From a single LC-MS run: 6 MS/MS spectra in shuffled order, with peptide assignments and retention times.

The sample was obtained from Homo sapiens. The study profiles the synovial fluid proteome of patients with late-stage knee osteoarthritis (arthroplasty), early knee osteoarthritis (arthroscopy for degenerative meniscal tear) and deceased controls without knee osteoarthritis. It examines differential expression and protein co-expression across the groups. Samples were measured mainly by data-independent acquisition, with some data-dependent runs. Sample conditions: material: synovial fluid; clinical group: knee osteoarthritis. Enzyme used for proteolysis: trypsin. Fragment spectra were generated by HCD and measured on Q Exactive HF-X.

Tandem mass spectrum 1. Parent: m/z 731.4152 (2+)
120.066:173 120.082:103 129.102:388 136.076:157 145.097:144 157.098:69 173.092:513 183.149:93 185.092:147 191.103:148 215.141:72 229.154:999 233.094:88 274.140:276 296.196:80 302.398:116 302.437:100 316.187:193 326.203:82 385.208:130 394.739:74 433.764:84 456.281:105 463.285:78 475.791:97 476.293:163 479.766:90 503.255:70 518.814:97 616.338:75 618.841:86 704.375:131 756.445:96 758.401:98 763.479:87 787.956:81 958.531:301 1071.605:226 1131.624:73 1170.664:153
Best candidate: VKVEPLYELVTAT (99%)
Fragment ions: 120.066 = y1+ | 191.103 = y2+ | 456.281 = b4+ | 958.531 = b8+ | 479.766 = b8++ | 1071.605 = b9+ | 1170.664 = b10+ | 173.092 = y2-H2O+ | 274.140 = y3-H2O+ | 136.076 = immonium Y
Retention time: 96.3 min

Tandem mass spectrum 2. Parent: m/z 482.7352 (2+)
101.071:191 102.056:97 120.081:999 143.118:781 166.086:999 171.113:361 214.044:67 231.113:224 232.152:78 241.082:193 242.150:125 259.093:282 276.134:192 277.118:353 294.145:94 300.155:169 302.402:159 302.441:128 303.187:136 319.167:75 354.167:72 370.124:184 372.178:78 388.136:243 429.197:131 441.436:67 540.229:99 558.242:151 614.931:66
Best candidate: GLEEELQF (99%)
Fragment ions: 166.086 = y1+ | 294.145 = y2+ | 171.113 = b2+ | 300.155 = b3+ | 429.197 = b4+ | 558.242 = b5+ | 276.134 = y2-H2O+ | 277.118 = y2-NH3+ | 540.229 = b5-H2O+ | 143.118 = a2+ | 241.082 = int EE-H2O | 242.150 = int LQ | 259.093 = int EE | 354.167 = int LEE-H2O | 370.124 = int EEE-H2O | 372.178 = int LEE | 388.136 = int EEE | 101.071 = immonium Q | 102.056 = immonium E | 120.081 = immonium F
Retention time: 93.8 min

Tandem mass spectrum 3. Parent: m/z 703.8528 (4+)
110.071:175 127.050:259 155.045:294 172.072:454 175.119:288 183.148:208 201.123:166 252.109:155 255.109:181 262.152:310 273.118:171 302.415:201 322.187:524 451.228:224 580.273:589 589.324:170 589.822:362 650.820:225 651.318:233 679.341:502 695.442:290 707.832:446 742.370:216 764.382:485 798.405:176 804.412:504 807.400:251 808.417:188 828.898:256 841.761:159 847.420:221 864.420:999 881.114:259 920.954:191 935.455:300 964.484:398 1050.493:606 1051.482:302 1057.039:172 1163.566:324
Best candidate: GNTEGLQK[Carbamidomethyl]SLAELGGHLDQQVEEFR (85%) / none of these (15%)
Fragment ions: 175.119 = y1+ | 322.187 = y2+ | 451.228 = y3+ | 580.273 = y4+ | 679.341 = y5+ | 807.400 = y6+ | 935.455 = y7+ | 1050.493 = y8+ | 1163.566 = y9+ | 650.820 = y10++ | 707.832 = y12++ | 764.382 = y13++ | 828.898 = y14++ | 864.420 = y15++ | 920.954 = y16++ | 964.484 = y17++ | 1057.039 = y18++ | 804.412 = y21+++ | 847.420 = y22+++ | 881.114 = y23+++ | 172.072 = b2+ | 273.118 = b3+ | 155.045 = b2-NH3+ | 255.109 = b3-H2O+ | 201.123 = int SL | 252.109 = int GGH | 110.071 = immonium H | 651.318 = y10++ M+1
Retention time: 99.0 min

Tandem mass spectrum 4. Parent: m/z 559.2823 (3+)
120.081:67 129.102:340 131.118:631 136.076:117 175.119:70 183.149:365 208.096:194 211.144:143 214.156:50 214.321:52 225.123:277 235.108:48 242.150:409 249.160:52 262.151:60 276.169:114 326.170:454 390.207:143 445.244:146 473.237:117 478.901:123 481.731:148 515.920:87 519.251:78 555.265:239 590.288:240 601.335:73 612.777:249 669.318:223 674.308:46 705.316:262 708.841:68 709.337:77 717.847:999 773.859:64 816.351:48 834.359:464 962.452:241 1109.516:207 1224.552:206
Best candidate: LQPLDFKEN[Deamidated]AEQSR (99%)
Fragment ions: 175.119 = y1+ | 262.151 = y2+ | 390.207 = y3+ | 519.251 = y4+ | 590.288 = y5+ | 705.316 = y6+ | 834.359 = y7+ | 962.452 = y8+ | 481.731 = y8++ | 1109.516 = y9+ | 555.265 = y9++ | 1224.552 = y10+ | 612.777 = y10++ | 669.318 = y11++ | 717.847 = y12++ | 478.901 = y12+++ | 242.150 = b2+ | 816.351 = y7-H2O+ | 708.841 = y12-H2O++ | 709.337 = y12-NH3++ | 225.123 = b2-NH3+ | 214.156 = a2+ | 183.149 = int PL-CO | 211.144 = int PL | 276.169 = int FK | 326.170 = int PLD | 473.237 = int PLDF | 601.335 = int PLDFK | 120.081 = immonium F
Retention time: 45.8 min

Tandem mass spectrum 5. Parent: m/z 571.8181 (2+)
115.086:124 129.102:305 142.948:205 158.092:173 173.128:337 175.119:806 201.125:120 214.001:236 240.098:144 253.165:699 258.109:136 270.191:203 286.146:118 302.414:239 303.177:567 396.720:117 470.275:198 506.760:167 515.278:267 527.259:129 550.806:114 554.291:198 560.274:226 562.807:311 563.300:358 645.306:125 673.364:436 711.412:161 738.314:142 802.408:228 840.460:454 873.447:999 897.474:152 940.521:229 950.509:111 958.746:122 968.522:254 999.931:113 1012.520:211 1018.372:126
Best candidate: LRAELQEGAR (99%)
Fragment ions: 175.119 = y1+ | 303.177 = y3+ | 560.274 = y5+ | 673.364 = y6+ | 802.408 = y7+ | 873.447 = y8+ | 515.278 = y9++ | 270.191 = b2+ | 470.275 = b4+ | 711.412 = b6+ | 840.460 = b7+ | 897.474 = b8+ | 968.522 = b9+ | 158.092 = y1-NH3+ | 286.146 = y3-NH3+ | 1012.520 = y9-NH3+ | 506.760 = y9-NH3++ | 253.165 = b2-NH3+ | 950.509 = b9-H2O+ | 940.521 = a9+ | 562.807 = parent-H2O++ | 563.300 = parent-NH3++ | 240.098 = int QE-H2O | 258.109 = int QE
Retention time: 28.2 min

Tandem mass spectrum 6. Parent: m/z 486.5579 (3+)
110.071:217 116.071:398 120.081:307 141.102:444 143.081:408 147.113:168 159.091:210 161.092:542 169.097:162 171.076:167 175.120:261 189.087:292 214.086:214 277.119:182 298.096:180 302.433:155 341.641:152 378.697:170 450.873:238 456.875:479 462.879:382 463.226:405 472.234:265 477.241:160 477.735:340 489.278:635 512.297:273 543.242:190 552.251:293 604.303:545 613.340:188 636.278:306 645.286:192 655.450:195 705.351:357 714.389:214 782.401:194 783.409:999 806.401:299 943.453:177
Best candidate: APWC[Carbamidomethyl]HTTN[Deamidated]SQVR (99%)
Fragment ions: 175.120 = y1+ | 489.278 = y4+ | 604.303 = y5+ | 705.351 = y6+ | 806.401 = y7+ | 943.453 = y8+ | 472.234 = y8++ | 552.251 = y9++ | 645.286 = y10++ | 462.879 = y11+++ | 169.097 = b2+ | 463.226 = y8-H2O++ | 543.242 = y9-H2O++ | 636.278 = y10-H2O++ | 141.102 = a2+ | 298.096 = int C[Carbamidomethyl]H | 110.071 = immonium H | 159.091 = immonium W
Retention time: 15.7 min